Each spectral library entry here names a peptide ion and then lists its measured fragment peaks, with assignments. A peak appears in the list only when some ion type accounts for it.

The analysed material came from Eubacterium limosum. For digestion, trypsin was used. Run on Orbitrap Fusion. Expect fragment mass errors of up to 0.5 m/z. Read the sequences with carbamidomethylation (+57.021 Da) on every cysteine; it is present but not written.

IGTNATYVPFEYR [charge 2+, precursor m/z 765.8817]
(338.16 8) y2;(439.18 10) b5-H2O;(541.15 6) b6-NH3;(703.38 12) b7-H2O;(709.57 7) y12++
(711.38 100) y5;(712.35 42) y5 isotope;(721.34 10) b7;(757.26 48) precursor-H2O++;(810.45 31) y6
(811.50 16) y6 isotope;(820.53 15) b8;(973.65 35) y7;(974.60 24) y7 isotope;(1074.55 19) y8
(1075.59 11) y8 isotope;(1360.83 7) y11
Match confidence: 99%

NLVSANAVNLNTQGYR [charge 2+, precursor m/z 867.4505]
(395.33 16) y3;(523.39 15) y4;(624.28 22) y5;(653.36 14) b7-NH3;(670.35 11) b7
(704.39 11) y13++;(721.42 12) y6-NH3;(738.39 54) y6;(751.50 11) b8-H2O;(752.43 28) b8-NH3
(769.51 23) b8;(851.45 19) y7;(858.64 100) precursor-H2O++;(965.54 67) y8;(966.52 32) y8 isotope
(979.65 16) b10-NH3;(996.55 31) b10;(1064.62 35) y9;(1110.65 15) b11;(1135.80 11) y10
(1194.62 22) b12-NH3;(1211.67 12) b12;(1249.76 24) y11;(1321.77 11) b13-H2O;(1339.77 20) b13
(1407.75 50) y13;(1408.74 18) y13 isotope
Match confidence: 99%

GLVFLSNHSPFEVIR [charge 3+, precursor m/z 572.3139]
(270.23 9) b3;(387.35 6) y3;(417.29 4) b4;(478.34 4) b9++;(502.43 3) a5
(515.82 36) y13+++;(516.44 14) y4;(527.01 4) b10++;(530.41 11) b5;(531.40 3) b5 isotope
(550.00 9) y9++;(593.56 38) y10++;(617.54 4) b6;(650.14 36) y11++;(663.46 5) y5
(714.64 12) b13++ or y12-H2O++;(723.64 100) y12++;(760.52 5) y6;(773.15 62) y13++
Match confidence: 99%